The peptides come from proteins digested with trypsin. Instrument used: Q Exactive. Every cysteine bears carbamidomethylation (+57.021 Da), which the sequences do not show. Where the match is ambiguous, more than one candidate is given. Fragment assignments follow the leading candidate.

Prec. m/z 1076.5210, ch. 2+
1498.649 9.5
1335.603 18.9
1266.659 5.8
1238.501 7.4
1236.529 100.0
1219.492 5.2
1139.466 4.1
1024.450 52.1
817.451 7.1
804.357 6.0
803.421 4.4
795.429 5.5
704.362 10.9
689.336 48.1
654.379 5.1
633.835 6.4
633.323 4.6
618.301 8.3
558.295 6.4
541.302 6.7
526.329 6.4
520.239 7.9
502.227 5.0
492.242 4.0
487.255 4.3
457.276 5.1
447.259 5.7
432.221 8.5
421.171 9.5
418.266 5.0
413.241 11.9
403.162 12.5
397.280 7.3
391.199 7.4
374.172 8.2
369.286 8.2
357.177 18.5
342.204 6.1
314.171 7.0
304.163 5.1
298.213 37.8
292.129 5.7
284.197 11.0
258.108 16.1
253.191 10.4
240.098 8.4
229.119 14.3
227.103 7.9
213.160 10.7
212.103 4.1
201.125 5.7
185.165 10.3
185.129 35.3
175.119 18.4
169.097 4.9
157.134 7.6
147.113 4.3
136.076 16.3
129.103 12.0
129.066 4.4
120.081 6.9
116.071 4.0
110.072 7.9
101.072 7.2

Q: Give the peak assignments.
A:
mz,ion
175.119,y1
304.163,y2
432.221,y3
618.301,y4
689.336,y5
804.357,y6
1024.450,y8
1139.466,y9
1236.529,y10
1335.603,y11
1498.649,y12
185.129,b2
298.213,b3
397.280,b4
526.329,b5
654.379,b6
817.451,b7
1219.492,y10-NH3
157.134,a2
369.286,a4
185.165,int(IV-CO)
201.125,int(VE-CO)
213.160,int(IV)
229.119,int(VE)
240.098,int(EQ-H2O)
258.108,int(EQ)
284.197,int(AIV)
292.129,int(QY)
342.204,int(IVE)
357.177,int(VEQ)
391.199,int(QYV)
403.162,int(EQY-H2O)
413.241,int(AIVE)
421.171,int(EQY)
520.239,int(VEQY)
101.072,immonium Q
136.076,immonium Y

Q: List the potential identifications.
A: {"LAIVEQYVPDGYDAWQER": "99%"}

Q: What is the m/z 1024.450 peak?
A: m/z 1024.450: y8, the last 8 residues (GYDAWQER), charge 1+.

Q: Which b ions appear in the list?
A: b2, b3, b4, b5, b6 and b7.

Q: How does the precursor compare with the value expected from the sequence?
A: Calc. m/z 1076.5209, error +0.1 ppm.